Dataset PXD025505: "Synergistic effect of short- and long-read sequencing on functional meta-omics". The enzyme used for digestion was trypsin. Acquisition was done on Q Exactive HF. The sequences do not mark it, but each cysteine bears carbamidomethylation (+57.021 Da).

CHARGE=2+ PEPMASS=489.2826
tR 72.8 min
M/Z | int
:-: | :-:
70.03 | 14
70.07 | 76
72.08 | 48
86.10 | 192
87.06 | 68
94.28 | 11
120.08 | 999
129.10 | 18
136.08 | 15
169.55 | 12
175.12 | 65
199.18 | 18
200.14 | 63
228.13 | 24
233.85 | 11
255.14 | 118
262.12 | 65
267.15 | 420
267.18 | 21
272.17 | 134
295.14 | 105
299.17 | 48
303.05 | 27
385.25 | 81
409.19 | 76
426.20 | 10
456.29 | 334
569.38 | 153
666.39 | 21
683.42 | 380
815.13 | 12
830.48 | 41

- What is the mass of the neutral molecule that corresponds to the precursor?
  976.551 Da, where the mass equals 2 times (m/z − 1.00728).

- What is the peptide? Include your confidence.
  FFNIALPR [very strong, 99%]

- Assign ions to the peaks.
  175.12,y1 +R
272.17,y2 +P
385.25,y3 +L
456.29,y4 +A
569.38,y5 +I
683.42,y6 +N
295.14,b2 +FF
409.19,b3 +N
255.14,y2-NH3
666.39,y6-NH3
267.15,a2
200.14,internal-NI-CO
228.13,internal-NI
262.12,internal-FN
299.17,internal-NIA
70.07,imm P
86.10,imm L/I
87.06,imm N
120.08,imm F

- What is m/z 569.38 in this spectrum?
  The peak at m/z 569.38 comes from y5, that is, the last 5 residues (IALPR), charge 1+.